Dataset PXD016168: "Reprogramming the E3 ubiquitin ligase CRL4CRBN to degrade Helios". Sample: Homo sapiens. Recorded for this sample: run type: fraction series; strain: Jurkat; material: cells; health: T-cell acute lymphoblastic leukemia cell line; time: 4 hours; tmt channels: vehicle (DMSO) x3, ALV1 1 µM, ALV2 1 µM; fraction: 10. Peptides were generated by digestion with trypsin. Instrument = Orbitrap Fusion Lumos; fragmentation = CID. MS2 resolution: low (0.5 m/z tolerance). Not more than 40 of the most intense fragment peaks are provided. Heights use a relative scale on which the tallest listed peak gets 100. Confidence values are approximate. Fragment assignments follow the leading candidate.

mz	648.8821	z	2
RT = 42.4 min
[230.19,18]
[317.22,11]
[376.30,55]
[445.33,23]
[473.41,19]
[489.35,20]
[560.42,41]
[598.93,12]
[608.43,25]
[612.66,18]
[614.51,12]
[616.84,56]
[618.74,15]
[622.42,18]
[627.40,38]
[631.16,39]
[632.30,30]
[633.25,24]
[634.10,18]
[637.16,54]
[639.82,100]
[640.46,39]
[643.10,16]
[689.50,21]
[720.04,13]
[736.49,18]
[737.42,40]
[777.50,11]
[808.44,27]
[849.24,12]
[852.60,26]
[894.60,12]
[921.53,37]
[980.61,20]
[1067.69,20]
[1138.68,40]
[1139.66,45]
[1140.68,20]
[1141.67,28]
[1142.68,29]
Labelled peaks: 376.30 -> y1, 489.35 -> y2, 560.42 -> y3, 689.50 -> y4, 852.60 -> y5, 980.61 -> y6, 317.22 -> b1, 445.33 -> b2, 608.43 -> b3, 737.42 -> b4, 808.44 -> b5, 921.53 -> b6, 639.82 -> prec-H2O^2+
Ranked matches:
- (tmt)-SQYEALK(tmt): 99%
Elemental formula: C53[13C]8H99N11[15N]2O17
Cleavages seen: 6 of 6
From protein: TRAF3-interacting JNK-activating modulator (TRAF3IP3, Q9Y228)
Residues: 320-326
Stretches of unproven order: none